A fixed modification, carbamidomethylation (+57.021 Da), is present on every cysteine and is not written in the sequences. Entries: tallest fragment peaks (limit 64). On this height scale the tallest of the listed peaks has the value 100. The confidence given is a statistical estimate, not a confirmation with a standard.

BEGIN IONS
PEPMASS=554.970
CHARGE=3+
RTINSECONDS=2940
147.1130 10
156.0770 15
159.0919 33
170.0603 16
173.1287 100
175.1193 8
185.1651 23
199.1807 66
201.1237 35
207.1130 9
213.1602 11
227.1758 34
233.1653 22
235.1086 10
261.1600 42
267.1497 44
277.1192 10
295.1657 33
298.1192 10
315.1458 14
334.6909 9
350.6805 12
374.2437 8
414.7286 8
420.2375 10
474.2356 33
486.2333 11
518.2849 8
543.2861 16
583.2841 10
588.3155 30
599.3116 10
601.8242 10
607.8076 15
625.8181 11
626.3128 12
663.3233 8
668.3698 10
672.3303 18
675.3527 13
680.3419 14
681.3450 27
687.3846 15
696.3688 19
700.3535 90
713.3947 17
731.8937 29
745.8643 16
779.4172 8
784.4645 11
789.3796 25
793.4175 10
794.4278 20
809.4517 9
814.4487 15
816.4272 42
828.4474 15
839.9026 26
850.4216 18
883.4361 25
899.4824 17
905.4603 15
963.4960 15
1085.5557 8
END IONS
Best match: TVLVDNKDFLKELE (0.90)
Modifications: none; Elemental formula: C75H123N17O25; Calculated mass: 1661.8876 Da; Intensity explained: 15%; Bonds covered: 4 of 13; Observed mass: 1661.888 Da; Order not fixed by the main ion series: T1-V2, D5-L10, K11-E14
Peak assignments: [(518.28, "y4"), (625.82, "y10^2"), (675.35, "y11^2"), (731.89, "y12^2"), (201.12, "b2"), (173.13, "a2")]
Probable co-eluting peptide: FFEVPTGWK, 2+, precursor 555.79. Ions: y1 147.11, y5 588.32, y6 687.38, y7 816.43, y8 963.50

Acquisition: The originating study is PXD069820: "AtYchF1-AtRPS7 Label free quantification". The sample comes from Arabidopsis thaliana. Recorded for this sample: material: whole seedlings; time: 11 days old. Proteolysis was carried out with trypsin. These are HCD spectra acquired on Orbitrap Fusion Lumos.